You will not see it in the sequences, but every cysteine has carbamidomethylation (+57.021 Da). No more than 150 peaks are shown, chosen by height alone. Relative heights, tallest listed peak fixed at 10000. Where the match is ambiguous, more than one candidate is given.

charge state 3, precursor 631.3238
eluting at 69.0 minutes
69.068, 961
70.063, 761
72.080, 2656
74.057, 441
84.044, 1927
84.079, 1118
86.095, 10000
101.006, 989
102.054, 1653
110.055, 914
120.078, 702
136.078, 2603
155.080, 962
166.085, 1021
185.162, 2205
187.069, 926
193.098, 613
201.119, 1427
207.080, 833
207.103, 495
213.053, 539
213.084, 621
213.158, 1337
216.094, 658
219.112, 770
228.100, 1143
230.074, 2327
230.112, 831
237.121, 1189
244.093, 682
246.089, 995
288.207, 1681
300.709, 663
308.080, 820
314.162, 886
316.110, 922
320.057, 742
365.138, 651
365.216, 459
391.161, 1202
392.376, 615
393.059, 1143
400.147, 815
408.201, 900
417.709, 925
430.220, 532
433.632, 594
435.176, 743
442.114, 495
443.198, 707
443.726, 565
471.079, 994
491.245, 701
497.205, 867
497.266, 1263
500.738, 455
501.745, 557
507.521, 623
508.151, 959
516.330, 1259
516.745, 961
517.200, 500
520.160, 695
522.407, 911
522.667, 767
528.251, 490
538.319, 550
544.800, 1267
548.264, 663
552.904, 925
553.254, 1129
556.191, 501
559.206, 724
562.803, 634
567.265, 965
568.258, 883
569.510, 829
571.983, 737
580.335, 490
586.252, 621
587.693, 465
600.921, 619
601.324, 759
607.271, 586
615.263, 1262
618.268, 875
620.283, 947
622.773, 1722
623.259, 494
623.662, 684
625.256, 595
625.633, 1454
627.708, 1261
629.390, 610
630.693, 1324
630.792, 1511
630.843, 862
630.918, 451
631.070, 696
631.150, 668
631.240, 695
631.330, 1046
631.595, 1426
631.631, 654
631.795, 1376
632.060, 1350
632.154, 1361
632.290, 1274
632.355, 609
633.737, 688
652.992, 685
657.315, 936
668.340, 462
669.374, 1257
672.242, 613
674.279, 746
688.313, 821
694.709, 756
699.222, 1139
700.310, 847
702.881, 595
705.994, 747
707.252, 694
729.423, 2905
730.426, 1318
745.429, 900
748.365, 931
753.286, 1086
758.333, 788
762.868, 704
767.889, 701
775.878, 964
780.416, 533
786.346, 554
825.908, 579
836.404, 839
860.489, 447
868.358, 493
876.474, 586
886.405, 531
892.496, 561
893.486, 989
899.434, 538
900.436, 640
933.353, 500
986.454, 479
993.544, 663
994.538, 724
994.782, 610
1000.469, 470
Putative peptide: LVEEGEEITYDNIVIR
Estimated confidence: 90%
PTMs: none
Explained intensity: 25%
Bond coverage: 8 of 15
Measured neutral mass: 1890.950 Da
What each peak is: immonium V 72.080 | immonium E-H2O 84.044 | immonium L/I 86.095 | immonium E 102.054 | immonium Y 136.078 | a2 185.162 | b2 213.158 | y2 288.207 | y6²⁺ 365.216 | y8²⁺ 497.266 | y9-H2O²⁺ 544.800 | b6 657.315 | y6 729.423 | y6 13C 730.426 | y13²⁺ 775.878 | b7 786.346 | y7 892.496 | b8 899.434 | y8 993.544 | b9 1000.469

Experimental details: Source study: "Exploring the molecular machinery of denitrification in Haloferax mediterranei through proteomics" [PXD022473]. Sample: Haloferax mediterranei ATCC 33500. Sample details: strain: R-4 (ATCC 33500); material: membrane fraction (detergent micelles); genotype: wild type; treatment: anaerobic with 50 mM nitrate (denitrifying); time: 6 days anaerobic incubation; medium: 20% salt water with 0.5% yeast extract; extract: Triton X-100 solubilised membrane proteins; method: reversed-phase peptide LC, positive ESI QTOF, Auto MS/MS. Protein cleavage by trypsin. The fragments were produced by CID.